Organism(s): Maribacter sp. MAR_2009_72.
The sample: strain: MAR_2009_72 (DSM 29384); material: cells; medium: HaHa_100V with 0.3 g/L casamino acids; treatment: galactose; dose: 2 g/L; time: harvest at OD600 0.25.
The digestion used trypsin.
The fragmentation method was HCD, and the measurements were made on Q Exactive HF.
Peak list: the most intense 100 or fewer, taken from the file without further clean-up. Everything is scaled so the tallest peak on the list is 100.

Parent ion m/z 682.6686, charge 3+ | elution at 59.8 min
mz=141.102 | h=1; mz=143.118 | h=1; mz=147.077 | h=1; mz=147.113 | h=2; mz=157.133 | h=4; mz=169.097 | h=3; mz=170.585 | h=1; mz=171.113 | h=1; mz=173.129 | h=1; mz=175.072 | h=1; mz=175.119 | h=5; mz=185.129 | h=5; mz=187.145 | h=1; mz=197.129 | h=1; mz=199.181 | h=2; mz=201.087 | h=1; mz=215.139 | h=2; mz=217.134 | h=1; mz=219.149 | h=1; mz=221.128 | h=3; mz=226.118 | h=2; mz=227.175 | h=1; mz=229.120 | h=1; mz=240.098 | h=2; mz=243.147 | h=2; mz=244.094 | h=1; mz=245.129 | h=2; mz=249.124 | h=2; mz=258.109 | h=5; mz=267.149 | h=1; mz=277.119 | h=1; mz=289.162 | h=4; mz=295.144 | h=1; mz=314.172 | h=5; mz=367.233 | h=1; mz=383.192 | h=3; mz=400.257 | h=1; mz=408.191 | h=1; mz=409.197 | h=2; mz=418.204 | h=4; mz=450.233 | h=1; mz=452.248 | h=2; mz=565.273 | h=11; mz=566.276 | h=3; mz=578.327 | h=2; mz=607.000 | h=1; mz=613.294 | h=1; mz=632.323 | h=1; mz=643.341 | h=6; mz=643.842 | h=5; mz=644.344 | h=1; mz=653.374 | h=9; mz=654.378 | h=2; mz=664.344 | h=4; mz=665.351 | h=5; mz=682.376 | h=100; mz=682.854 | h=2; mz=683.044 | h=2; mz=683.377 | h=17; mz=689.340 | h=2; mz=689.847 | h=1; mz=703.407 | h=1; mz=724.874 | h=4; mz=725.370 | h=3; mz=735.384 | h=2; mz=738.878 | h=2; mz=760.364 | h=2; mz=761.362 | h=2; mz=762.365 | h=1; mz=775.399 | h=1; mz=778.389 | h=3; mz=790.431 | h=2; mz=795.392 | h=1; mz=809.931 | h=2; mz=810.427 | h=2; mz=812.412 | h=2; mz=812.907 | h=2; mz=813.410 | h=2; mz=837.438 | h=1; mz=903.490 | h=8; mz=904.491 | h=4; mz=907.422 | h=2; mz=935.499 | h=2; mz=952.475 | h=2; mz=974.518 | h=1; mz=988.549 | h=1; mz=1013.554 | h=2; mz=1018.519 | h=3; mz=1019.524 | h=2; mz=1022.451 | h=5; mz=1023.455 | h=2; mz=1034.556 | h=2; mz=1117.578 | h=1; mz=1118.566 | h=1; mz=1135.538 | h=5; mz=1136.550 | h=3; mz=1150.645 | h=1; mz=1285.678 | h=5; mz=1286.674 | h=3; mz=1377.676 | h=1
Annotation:
175.119 → y1 +R
289.162 → y3 +GG
418.204 → y4 +E
565.273 → y5 +F
664.344 → y6 +V
778.389 → y7 +N
907.422 → y8 +E
1022.451 → y9 +D
1135.538 → y10 +L
632.323 → y11²⁺ +K
1377.676 → y12 +N
689.340 → y12²⁺
738.878 → y13²⁺ +V
812.412 → y14²⁺ +F
175.072 → b2 +SS
760.364 → y7-H2O
258.109 → b3-H2O
147.077 → a2
244.094 → internal EGG
566.276 → y5 isotope
689.847 → y12²⁺ isotope
761.362 → y7-H2O isotope
762.365 → y7-H2O 2nd isotope
812.907 → y14²⁺ isotope
813.410 → y14²⁺ 2nd isotope
1023.455 → y9 isotope
1136.550 → y10 isotope
Peptide matches:
- SSTFFVNKLDENVFEGGR	near certain, 99%
Molecular formula: C91H136N24O30 | Calculated monoisotopic mass: 2044.9854 Da | Error: -0.7 ppm | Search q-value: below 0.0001